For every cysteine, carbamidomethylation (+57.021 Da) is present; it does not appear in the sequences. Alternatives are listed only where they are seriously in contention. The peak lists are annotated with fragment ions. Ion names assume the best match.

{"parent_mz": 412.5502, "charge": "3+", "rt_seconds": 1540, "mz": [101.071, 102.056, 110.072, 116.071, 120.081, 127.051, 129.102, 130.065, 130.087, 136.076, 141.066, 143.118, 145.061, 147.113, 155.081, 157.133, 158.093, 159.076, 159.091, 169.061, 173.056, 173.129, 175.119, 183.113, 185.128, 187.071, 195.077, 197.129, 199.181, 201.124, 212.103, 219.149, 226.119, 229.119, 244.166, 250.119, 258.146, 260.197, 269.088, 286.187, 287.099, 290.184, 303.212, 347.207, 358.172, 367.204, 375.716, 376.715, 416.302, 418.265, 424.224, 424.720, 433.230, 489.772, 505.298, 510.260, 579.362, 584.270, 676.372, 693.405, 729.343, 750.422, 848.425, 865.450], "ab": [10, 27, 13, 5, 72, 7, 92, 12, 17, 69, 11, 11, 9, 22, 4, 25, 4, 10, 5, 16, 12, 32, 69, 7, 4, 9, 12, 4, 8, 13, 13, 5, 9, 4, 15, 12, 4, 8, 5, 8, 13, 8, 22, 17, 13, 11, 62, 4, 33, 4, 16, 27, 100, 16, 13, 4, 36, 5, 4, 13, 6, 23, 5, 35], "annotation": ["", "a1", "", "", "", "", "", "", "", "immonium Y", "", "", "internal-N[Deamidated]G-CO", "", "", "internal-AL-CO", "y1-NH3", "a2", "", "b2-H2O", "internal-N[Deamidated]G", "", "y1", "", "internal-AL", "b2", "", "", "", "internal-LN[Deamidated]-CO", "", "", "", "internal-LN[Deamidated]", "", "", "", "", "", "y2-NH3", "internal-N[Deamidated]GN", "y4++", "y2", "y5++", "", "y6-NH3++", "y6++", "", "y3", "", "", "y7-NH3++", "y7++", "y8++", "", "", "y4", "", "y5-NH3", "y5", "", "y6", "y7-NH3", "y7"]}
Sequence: EGALN[Deamidated]GNYLKR - 99%
Modified residues: deamidation on N5
Explained intensity: 59%
Organism: Homo sapiens

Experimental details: Organism of origin: Homo sapiens. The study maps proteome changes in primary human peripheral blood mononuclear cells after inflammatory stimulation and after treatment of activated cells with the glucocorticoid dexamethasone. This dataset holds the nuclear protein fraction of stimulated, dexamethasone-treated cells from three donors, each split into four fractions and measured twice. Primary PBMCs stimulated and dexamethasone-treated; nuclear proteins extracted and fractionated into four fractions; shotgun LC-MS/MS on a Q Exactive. The sample: material: peripheral blood mononuclear cells; treatment: inflammatory stimulation plus dexamethasone; extract: nuclear proteins; method: Q Exactive LC-MS/MS. Digested with trypsin. For these spectra the fragmentation method was HCD.